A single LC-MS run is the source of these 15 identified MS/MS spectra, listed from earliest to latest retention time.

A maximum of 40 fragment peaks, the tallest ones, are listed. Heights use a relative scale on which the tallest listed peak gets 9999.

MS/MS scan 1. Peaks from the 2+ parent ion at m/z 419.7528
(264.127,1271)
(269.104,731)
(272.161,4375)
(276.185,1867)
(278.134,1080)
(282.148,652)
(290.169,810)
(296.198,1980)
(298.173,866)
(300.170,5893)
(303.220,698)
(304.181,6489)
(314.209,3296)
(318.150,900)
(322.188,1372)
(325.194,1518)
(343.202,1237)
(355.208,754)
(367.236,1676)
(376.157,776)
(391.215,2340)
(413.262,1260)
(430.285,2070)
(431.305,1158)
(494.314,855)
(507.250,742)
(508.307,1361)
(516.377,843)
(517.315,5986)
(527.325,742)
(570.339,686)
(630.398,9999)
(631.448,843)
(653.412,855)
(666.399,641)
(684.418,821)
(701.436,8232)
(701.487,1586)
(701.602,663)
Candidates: {"HALSLAAR": 0.95}
Bond coverage: 4 of 7
Precursor neutral mass: 837.491 Da
Fragment matches: 272.161 -> internal-ALS | 296.198 -> internal-LSL-H2O | 300.170 -> y(3)-NH3 | 304.181 -> b(3)-H2O | 314.209 -> internal-LSL | 322.188 -> b(3) | 343.202 -> internal-SLAA | 391.215 -> b(4)-H2O | 430.285 -> y(4) | 517.315 -> y(5) | 630.398 -> y(6) | 684.418 -> y(7)-NH3 | 701.436 -> y(7)

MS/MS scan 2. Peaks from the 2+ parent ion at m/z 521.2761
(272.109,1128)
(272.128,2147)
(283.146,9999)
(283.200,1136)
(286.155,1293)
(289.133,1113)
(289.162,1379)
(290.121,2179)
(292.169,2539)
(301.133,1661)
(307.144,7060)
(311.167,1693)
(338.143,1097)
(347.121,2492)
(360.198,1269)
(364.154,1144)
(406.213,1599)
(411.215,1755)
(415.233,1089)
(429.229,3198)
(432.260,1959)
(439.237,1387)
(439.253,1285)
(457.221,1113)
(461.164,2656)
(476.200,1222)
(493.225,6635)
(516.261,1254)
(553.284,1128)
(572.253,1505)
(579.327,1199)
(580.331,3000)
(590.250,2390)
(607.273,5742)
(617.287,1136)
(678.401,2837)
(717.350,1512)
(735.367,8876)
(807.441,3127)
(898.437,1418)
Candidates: {"YAEVFKER": 0.90}
Bond coverage: 4 of 7
Precursor neutral mass: 1040.538 Da
Fragment matches: 286.155 -> y(2)-H2O | 364.154 -> b(3) | 415.233 -> y(3)-NH3 | 432.260 -> y(3) | 579.327 -> y(4) | 678.401 -> y(5) | 807.441 -> y(6)

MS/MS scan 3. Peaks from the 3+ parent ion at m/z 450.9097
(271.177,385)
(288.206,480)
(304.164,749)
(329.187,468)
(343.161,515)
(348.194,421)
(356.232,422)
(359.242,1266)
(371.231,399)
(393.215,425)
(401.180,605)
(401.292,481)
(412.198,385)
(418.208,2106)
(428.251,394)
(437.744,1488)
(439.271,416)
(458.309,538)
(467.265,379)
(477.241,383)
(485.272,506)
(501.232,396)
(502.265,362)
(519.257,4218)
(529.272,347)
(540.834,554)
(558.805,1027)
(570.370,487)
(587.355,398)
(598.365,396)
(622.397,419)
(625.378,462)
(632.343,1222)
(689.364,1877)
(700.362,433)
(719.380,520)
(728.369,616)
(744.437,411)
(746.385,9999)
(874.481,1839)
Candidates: {"SFLEKGGLTNER": 0.99}
Bond coverage: 9 of 11
Precursor neutral mass: 1349.707 Da
Fragment matches: 304.164 -> y(2) | 329.187 -> internal-LTN | 348.194 -> b(3) | 356.232 -> internal-KGGL | 371.231 -> internal-LEK | 401.180 -> y(3)-NH3 | 418.208 -> y(3) | 428.251 -> internal-LEKG | 437.744 -> y(8)++ | 477.241 -> b(4) | 502.265 -> y(9)++ | 519.257 -> y(4) | 558.805 -> y(10)++ | 632.343 -> y(5) | 689.364 -> y(6) | 719.380 -> b(7) | 728.369 -> y(7)-H2O | 746.385 -> y(7) | 874.481 -> y(8)

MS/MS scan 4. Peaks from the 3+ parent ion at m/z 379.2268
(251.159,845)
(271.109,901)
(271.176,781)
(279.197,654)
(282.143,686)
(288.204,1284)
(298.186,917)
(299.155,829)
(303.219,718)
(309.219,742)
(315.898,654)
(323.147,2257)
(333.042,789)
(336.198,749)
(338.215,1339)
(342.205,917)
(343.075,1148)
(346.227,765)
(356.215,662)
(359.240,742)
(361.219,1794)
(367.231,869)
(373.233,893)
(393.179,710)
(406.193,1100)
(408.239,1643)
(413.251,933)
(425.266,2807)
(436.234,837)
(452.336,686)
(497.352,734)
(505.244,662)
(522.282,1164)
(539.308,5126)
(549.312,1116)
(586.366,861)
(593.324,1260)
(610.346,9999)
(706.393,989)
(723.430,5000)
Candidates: {"AVELIANHLR": 0.99}
Bond coverage: 5 of 9
Precursor neutral mass: 1134.659 Da
Fragment matches: 271.176 -> y(2)-NH3 | 288.204 -> y(2) | 323.147 -> internal-ANH | 342.205 -> internal-VEL | 408.239 -> y(3)-NH3 | 425.266 -> y(3) | 436.234 -> internal-IANH | 522.282 -> y(4)-NH3 | 539.308 -> y(4) | 593.324 -> y(5)-NH3 | 610.346 -> y(5) | 723.430 -> y(6)

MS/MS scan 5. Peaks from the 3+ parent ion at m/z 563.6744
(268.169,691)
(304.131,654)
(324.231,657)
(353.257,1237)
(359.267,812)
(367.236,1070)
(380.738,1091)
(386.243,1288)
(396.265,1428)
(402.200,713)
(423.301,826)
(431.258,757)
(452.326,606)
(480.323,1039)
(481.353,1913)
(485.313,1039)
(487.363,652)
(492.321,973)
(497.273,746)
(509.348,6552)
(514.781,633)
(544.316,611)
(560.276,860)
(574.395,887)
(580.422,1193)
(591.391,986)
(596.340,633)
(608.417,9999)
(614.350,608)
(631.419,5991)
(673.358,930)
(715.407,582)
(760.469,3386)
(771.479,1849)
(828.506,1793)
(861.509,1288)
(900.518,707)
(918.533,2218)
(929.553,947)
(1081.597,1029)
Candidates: {"KGPLIVYGTEGSKIVK": 0.99}
Bond coverage: 10 of 15
Precursor neutral mass: 1688.001 Da
Fragment matches: 268.169 -> internal-GPL | 324.231 -> internal-PLI | 359.267 -> y(3) | 380.738 -> y(7)++ | 386.243 -> b(7)++ | 396.265 -> b(4) | 402.200 -> internal-EGSK | 423.301 -> internal-PLIV | 431.258 -> y(8)++ | 481.353 -> a(5) | 487.363 -> y(4) | 492.321 -> b(5)-NH3 | 509.348 -> b(5) | 574.395 -> y(5) | 580.422 -> a(6) | 591.391 -> b(6)-NH3 | 608.417 -> b(6) | 631.419 -> y(6) | 760.469 -> y(7) | 771.479 -> b(7) | 828.506 -> b(8) | 861.509 -> y(8) | 900.518 -> y(9)-H2O | 918.533 -> y(9) | 929.553 -> b(9) | 1081.597 -> y(10)

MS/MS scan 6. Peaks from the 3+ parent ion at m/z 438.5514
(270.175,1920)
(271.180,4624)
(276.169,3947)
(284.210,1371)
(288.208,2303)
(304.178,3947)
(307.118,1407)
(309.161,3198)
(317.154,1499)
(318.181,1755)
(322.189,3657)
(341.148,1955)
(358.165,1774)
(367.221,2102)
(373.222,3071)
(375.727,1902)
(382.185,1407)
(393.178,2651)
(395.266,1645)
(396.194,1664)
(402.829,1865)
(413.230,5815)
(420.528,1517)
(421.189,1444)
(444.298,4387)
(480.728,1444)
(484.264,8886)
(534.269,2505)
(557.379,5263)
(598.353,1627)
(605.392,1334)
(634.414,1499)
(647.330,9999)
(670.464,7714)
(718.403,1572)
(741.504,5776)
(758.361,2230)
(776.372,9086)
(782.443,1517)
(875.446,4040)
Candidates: {"GYAFVEYAHTR": 0.99}
Bond coverage: 6 of 10
Precursor neutral mass: 1312.632 Da
Fragment matches: 276.169 -> y(2) | 318.181 -> internal-AFV | 396.194 -> y(3)-NH3 | 413.230 -> y(3) | 421.189 -> b(4)-H2O | 484.264 -> y(4) | 647.330 -> y(5) | 758.361 -> y(6)-H2O | 776.372 -> y(6) | 875.446 -> y(7)

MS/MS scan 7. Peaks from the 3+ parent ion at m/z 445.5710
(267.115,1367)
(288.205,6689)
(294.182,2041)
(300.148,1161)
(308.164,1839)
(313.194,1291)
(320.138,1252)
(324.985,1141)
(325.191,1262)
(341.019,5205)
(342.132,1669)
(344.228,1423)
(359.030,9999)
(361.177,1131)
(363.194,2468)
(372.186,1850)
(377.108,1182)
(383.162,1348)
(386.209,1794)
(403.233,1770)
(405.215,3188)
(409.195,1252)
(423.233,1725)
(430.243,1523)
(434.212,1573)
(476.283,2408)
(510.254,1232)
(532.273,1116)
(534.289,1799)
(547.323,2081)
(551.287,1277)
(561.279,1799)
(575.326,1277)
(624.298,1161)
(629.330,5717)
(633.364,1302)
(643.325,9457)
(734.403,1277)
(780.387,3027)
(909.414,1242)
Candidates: {"LGIAAEHGYFTR": 0.90}
Bond coverage: 4 of 11
Precursor neutral mass: 1333.691 Da
Fragment matches: 423.233 -> y(3) | 643.325 -> y(5) | 780.387 -> y(6) | 909.414 -> y(7)

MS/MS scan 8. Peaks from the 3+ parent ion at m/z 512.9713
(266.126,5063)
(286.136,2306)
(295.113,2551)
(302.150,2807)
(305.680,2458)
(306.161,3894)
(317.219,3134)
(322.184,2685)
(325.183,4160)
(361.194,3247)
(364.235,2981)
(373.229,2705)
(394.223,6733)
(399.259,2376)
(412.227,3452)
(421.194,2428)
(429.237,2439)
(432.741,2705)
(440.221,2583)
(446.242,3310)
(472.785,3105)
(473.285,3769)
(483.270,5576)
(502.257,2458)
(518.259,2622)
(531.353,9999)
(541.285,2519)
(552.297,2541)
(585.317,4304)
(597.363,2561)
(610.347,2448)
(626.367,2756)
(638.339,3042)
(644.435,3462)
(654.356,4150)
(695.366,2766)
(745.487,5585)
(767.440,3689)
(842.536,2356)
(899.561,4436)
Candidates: {"HQKPFGPTITIAVK": 0.99}
Bond coverage: 8 of 13
Precursor neutral mass: 1535.892 Da
Fragment matches: 266.126 -> b(2) | 302.150 -> internal-PFG | 317.219 -> y(3) | 364.235 -> y(7)-H2O++ | 394.223 -> b(3) | 399.259 -> internal-ITIA | 531.353 -> y(5) | 597.363 -> internal-PTITIA | 610.347 -> a(5) | 638.339 -> b(5) | 644.435 -> y(6) | 695.366 -> b(6) | 745.487 -> y(7) | 842.536 -> y(8) | 899.561 -> y(9)

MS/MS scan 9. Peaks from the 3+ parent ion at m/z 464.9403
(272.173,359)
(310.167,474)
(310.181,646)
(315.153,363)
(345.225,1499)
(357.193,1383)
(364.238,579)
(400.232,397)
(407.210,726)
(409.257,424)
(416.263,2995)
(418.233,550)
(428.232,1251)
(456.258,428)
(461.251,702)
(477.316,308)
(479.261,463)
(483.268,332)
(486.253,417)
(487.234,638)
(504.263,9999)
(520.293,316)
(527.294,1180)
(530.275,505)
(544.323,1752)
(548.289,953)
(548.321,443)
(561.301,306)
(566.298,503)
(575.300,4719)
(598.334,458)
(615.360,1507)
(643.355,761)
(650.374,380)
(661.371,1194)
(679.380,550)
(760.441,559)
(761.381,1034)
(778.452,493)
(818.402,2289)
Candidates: {"EIVHSIVAQAVAR": 0.99}
Bond coverage: 7 of 12
Precursor neutral mass: 1391.799 Da
Fragment matches: 345.225 -> y(3) | 416.263 -> y(4) | 461.251 -> b(4)-H2O | 479.261 -> b(4) | 527.294 -> y(5)-NH3 | 544.323 -> y(5) | 548.289 -> b(5)-H2O | 566.298 -> b(5) | 598.334 -> y(6)-NH3 | 615.360 -> y(6) | 661.371 -> b(6)-H2O | 679.380 -> b(6) | 760.441 -> b(7)-H2O | 778.452 -> b(7)

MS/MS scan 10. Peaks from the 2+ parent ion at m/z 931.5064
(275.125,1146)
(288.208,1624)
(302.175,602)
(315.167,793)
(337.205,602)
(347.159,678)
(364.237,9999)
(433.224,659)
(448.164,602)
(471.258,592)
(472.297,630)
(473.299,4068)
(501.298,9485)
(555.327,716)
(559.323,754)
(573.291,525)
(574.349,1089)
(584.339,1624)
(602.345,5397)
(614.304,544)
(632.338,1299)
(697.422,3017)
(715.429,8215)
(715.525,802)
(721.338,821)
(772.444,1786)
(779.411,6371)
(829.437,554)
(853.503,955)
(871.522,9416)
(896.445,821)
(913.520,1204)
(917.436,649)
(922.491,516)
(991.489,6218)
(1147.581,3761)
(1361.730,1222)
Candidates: {"ILHHTIGVPDFSQELR": 0.99}
Bond coverage: 9 of 15
Precursor neutral mass: 1860.998 Da
Fragment matches: 275.125 -> internal-HH | 288.208 -> y(2) | 364.237 -> b(3) | 473.299 -> a(4) | 501.298 -> b(4) | 574.349 -> a(5) | 584.339 -> b(5)-H2O | 602.345 -> b(5) | 632.338 -> y(5) | 697.422 -> b(6)-H2O | 715.429 -> b(6) | 772.444 -> b(7) | 779.411 -> y(6) | 853.503 -> b(8)-H2O | 871.522 -> b(8) | 922.491 -> p-H2O++ | 991.489 -> y(8) | 1147.581 -> y(10) | 1361.730 -> y(12)

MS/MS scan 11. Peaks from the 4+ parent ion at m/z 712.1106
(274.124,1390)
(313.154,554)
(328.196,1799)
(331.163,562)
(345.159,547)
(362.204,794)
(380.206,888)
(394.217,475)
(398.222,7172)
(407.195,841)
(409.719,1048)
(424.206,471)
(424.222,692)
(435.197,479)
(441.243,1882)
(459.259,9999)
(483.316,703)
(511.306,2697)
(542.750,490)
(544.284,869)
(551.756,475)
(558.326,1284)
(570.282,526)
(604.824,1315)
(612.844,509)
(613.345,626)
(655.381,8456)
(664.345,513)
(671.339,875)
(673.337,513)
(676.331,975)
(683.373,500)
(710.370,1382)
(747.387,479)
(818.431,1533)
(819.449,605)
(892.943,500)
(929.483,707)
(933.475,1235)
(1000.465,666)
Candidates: {"FLHIC(+57.02)SNETIHGVEFKDYPVPTNK": 0.99}
Bond coverage: 12 of 23
Precursor neutral mass: 2844.413 Da
Fragment matches: 274.124 -> internal-IC(+57.02) | 313.154 -> internal-PTN | 328.196 -> y(6)++ | 362.204 -> y(3) | 380.206 -> b(3)-H2O | 398.222 -> b(3) | 407.195 -> internal-KDY | 441.243 -> y(4)-H2O | 459.259 -> y(4) | 511.306 -> b(4) | 542.750 -> b(9)-H2O++ | 544.284 -> y(14)+++ | 551.756 -> b(9)++ | 558.326 -> y(5) | 604.824 -> y(10)++ | 655.381 -> y(6) | 671.339 -> b(5) | 710.370 -> y(12)-NH3++ | 747.387 -> y(13)++ | 933.475 -> y(8)

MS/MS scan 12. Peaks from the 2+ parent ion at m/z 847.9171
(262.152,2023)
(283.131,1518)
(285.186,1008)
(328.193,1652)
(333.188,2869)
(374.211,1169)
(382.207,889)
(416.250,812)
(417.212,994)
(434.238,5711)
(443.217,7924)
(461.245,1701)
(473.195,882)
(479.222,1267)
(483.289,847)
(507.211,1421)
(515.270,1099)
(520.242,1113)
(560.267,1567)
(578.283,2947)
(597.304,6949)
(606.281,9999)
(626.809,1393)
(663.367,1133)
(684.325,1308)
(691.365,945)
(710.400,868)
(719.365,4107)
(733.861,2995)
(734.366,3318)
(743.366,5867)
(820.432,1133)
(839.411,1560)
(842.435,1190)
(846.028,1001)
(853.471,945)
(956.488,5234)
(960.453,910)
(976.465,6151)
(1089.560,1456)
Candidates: {"DLVDYIQNHYTASR": 0.99}
Bond coverage: 10 of 13
Precursor neutral mass: 1693.820 Da
Fragment matches: 262.152 -> y(2) | 328.193 -> b(3) | 333.188 -> y(3) | 417.212 -> y(4)-NH3 | 434.238 -> y(4) | 443.217 -> b(4) | 520.242 -> internal-DYIQ | 578.283 -> a(5) | 597.304 -> y(5) | 606.281 -> b(5) | 626.809 -> y(10)++ | 684.325 -> y(11)++ | 719.365 -> b(6) | 733.861 -> y(12)++ | 734.366 -> y(6) | 839.411 -> p-NH3++ | 976.465 -> y(8) | 1089.560 -> y(9)

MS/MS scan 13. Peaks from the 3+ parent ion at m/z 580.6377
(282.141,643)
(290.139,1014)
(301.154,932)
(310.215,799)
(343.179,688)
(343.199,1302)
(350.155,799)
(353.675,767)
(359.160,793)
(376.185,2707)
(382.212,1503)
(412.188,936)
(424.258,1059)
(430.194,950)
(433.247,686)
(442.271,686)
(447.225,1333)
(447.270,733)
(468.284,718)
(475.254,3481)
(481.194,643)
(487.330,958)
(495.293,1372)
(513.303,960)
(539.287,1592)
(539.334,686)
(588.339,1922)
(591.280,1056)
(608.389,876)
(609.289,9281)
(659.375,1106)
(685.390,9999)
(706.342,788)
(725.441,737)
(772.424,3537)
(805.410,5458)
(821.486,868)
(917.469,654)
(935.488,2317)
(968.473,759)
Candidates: {"KMWYPVYSPLVNDK": 0.99}
Bond coverage: 8 of 13
Precursor neutral mass: 1738.891 Da
Fragment matches: 310.215 -> internal-PLV | 343.199 -> y(6)++ | 350.155 -> internal-WY | 353.675 -> b(5)++ | 359.160 -> y(3)-NH3 | 376.185 -> y(3) | 424.258 -> internal-PLVN | 447.225 -> internal-PVYS | 475.254 -> y(4) | 481.194 -> internal-MWY | 539.287 -> internal-PLVND | 588.339 -> y(5) | 591.280 -> b(4)-H2O | 609.289 -> b(4) | 685.390 -> y(6) | 706.342 -> b(5) | 772.424 -> y(7) | 805.410 -> b(6) | 917.469 -> y(8)-H2O | 935.488 -> y(8) | 968.473 -> b(7)

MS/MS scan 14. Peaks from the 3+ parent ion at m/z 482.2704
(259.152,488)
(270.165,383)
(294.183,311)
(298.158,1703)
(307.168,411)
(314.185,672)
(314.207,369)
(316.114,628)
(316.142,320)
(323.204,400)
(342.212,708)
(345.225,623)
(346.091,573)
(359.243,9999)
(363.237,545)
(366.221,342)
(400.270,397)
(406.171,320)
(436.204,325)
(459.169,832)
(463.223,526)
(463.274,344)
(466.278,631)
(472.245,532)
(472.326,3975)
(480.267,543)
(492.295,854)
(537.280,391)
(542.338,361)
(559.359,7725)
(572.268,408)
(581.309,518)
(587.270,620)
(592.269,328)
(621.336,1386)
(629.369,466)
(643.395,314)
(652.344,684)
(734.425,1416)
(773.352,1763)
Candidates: {"WKLDDDISIIAR": 0.90}
Bond coverage: 4 of 11
Precursor neutral mass: 1443.789 Da
Fragment matches: 298.158 -> b(2)-NH3 | 314.207 -> internal-ISI | 342.212 -> y(3)-NH3 | 346.091 -> internal-DDD | 359.243 -> y(3) | 400.270 -> a(3) | 459.169 -> internal-LDDD | 472.326 -> y(4) | 542.338 -> y(5)-NH3 | 559.359 -> y(5) | 621.336 -> y(11)-NH3++ | 773.352 -> b(6)

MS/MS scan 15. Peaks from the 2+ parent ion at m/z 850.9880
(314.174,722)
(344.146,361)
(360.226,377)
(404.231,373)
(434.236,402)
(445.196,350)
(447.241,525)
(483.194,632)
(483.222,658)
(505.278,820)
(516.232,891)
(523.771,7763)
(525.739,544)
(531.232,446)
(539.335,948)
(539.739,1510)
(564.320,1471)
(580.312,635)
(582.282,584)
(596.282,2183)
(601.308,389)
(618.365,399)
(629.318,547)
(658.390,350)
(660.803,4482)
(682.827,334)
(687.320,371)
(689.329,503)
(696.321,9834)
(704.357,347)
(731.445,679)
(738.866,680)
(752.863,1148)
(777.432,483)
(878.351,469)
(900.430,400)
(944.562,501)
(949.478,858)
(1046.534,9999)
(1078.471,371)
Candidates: {"AISDEIKNVIIASATR": 0.90}
Bond coverage: 7 of 15
Precursor neutral mass: 1699.961 Da
Fragment matches: 434.236 -> y(4) | 505.278 -> y(5) | 516.232 -> b(5) | 618.365 -> y(6) | 629.318 -> b(6) | 731.445 -> y(7) | 944.562 -> y(9)

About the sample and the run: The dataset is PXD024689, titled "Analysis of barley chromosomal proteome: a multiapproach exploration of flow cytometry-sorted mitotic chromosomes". The sample comes from Hordeum vulgare. The study characterises the proteome of barley mitotic metaphase chromosomes purified by flow cytometric sorting, testing several nuclease-assisted protein extraction and peptide fractionation protocols. Enrichment of chromosomal proteins was assessed against the original root-tip homogenate and the chromosome-depleted fraction. Conditions of this sample: strain: Morex. The proteins were cleaved with trypsin. The instrument was maXis.